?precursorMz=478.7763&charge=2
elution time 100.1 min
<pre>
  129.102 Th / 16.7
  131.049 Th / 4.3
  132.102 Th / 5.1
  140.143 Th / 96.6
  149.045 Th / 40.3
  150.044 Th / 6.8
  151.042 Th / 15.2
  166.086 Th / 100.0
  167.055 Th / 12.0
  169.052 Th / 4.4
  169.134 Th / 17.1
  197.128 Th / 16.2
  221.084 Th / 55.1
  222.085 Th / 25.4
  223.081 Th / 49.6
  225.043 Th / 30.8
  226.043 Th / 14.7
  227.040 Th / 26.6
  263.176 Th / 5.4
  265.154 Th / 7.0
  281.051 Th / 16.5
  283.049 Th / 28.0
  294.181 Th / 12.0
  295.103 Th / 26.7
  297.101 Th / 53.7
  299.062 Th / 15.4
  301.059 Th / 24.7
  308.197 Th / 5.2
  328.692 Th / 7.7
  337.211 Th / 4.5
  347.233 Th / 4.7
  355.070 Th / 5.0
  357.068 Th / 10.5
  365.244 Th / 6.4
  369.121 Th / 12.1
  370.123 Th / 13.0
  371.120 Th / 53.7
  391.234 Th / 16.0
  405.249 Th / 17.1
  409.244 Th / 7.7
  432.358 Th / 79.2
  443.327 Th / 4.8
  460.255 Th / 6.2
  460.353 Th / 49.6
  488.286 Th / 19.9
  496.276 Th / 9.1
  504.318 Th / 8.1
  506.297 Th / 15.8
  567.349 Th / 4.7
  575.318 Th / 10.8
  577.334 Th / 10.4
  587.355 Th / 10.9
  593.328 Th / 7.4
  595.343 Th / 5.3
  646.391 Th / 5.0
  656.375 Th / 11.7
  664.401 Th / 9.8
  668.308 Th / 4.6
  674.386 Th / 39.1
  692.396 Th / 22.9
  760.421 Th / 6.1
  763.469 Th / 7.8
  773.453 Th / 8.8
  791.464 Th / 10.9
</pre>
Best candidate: VPPPLTSVF, 99%
Chemical formula: C47H73N9O12
Theoretical neutral mass: 955.5379 Da
Cleavages seen: 6 of 8
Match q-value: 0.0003
Protein's organism: Homo sapiens
Ions assigned:
ion	m/z
y1	166.09
y2	265.15
y7	760.42
b2	197.13
b3	294.18
b4	391.23
b5	504.32
b7	692.40
b8	791.46
b6-H2O	587.36
b7-H2O	674.39
b8-H2O	773.45
a2	169.13
a7	664.40
a8	763.47
int(PPL)	308.20
int(PPPL)	405.25
int(PPLT)	409.24
int(PPLTS)	496.28
int(PPPLT)	506.30
int(PPPLTS)	593.33
int(PPLTSV)	595.34

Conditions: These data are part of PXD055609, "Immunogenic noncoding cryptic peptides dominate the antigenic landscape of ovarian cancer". Sample origin: Homo sapiens. Tumor tissue or ascites cells lysed in detergent buffer, precleared on Protein A-Sepharose, HLA class I-peptide complexes immunoaffinity-enriched, peptides eluted with 1% TFA and C18 stage-tip purified; LC-MS/MS on Orbitrap Eclipse, searched against RNA-seq-derived noncoding database. Conditions of this sample: clinical group: metastatic ovarian cancer; extract: HLA class I immunopeptidome. No enzymatic digestion preceded the measurement of these peptides. Acquisition details: instrument Orbitrap Eclipse, fragmentation HCD.